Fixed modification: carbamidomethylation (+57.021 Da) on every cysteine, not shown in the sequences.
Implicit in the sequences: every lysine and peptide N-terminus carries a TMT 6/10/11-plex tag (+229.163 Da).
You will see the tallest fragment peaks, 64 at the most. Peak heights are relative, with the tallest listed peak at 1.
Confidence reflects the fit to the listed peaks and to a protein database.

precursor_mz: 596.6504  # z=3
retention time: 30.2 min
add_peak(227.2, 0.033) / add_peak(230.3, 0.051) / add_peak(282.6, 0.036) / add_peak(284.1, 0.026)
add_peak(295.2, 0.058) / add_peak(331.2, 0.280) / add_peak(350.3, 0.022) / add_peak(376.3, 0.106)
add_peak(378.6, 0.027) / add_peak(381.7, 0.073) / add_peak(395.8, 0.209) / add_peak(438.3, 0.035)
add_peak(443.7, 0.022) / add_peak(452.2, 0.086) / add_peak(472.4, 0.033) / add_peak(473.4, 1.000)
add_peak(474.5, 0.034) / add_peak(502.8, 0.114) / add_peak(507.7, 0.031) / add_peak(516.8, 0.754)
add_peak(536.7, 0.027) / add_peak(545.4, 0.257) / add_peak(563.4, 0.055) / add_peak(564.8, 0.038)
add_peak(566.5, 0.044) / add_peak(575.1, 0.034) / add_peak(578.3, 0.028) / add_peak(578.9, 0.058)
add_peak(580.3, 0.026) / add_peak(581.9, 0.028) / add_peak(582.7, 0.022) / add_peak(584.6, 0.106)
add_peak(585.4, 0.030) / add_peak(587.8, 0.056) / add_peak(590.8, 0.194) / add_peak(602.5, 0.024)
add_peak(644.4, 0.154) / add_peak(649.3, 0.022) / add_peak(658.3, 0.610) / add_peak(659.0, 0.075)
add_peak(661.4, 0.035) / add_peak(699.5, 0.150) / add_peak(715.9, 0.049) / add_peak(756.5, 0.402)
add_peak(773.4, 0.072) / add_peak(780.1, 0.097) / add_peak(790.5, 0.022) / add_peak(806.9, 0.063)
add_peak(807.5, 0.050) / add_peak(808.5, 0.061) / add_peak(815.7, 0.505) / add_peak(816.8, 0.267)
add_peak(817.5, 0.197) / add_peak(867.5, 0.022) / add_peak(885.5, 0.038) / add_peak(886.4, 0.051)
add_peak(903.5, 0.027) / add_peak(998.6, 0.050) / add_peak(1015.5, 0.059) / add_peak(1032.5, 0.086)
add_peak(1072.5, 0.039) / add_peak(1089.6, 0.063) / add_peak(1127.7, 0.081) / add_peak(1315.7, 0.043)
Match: CRDELEGPEPK
Reliability: high
Other possibilities: none
Mods: only the fixed ones
Theoretical neutral mass: 1786.9289 Da
Source protein: Leucine zipper putative tumor suppressor 1 (LZTS1, Q9Y250)
Residues: 302-312
Labelled peaks:
473.4	y2
516.8	b6++
658.3	b9++
756.5	y5
331.2	b3++
545.4	b7++
395.8	b4++
590.8	precursor-H2O+++
644.4	b3-NH3
699.5	y4
376.3	y1
452.2	b5++
1032.5	b6
1127.7	y8
773.4	b4-NH3
1089.6	b7
1015.5	b6-NH3
998.6	y7
1315.7	b9
1072.5	b7-NH3
661.4	b3
474.5	y2 iso1
903.5	b5
602.5	y3
867.5	y6-H2O
790.5	b4
350.3	y4++

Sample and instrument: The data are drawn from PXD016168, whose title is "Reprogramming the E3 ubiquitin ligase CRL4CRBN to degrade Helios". Derived from Homo sapiens. Sample conditions: run type: fraction series; strain: Jurkat; material: cells; health: T-cell acute lymphoblastic leukemia cell line; time: 4 hours; tmt channels: vehicle (DMSO) x3, ALV1 1 µM, ALV2 1 µM; fraction: 14. Cleavage enzyme: trypsin. Peptides were fragmented with CID and the spectra were recorded on Orbitrap Fusion Lumos. Expect fragment mass errors of up to 0.5 m/z.